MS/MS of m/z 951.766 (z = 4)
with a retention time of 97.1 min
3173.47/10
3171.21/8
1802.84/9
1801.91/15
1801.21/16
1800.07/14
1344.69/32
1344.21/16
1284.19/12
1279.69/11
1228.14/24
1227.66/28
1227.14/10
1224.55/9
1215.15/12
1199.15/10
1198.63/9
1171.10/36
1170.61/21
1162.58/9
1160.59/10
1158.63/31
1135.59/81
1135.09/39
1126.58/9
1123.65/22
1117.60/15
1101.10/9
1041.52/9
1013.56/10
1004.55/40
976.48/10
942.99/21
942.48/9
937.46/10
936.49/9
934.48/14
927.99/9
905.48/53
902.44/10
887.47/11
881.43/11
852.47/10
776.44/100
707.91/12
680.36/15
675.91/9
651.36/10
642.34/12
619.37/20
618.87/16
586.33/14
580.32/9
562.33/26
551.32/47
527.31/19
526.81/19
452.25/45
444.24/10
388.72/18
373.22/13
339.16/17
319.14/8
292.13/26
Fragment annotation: 580.32 (y(6)), 776.44 (y(8)), 388.72 (y(8)^2), 905.48 (y(9)), 1004.55 (y(10)), 373.22 (y(11)^3), 292.13 (b(2)), 651.36 (b(12)^2), 707.91 (b(13)^2), 1101.10 (b(20)^2), 1158.63 (b(21)^2), 1215.15 (b(22)^2), 1279.69 (b(23)^2), 1344.21 (b(24)^2), 887.47 (y(9)-H2O), 444.24 (y(9)-H2O^2), 1801.91 (y(17)-H2O), 1170.61 (b(11)-H2O)
Likeliest peptide: YQPFKPLSIGGIIILKDTSEDIEELVEPVAAHGPK
ID confidence: 90%
Monoisotopic mass: 3803.0397 Da | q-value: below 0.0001

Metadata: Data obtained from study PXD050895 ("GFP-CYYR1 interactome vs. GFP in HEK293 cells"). The specimen is from Homo sapiens. Proteins were cut into peptides with trypsin. The instrument was Q Exactive HF-X, and the fragmentation method was HCD.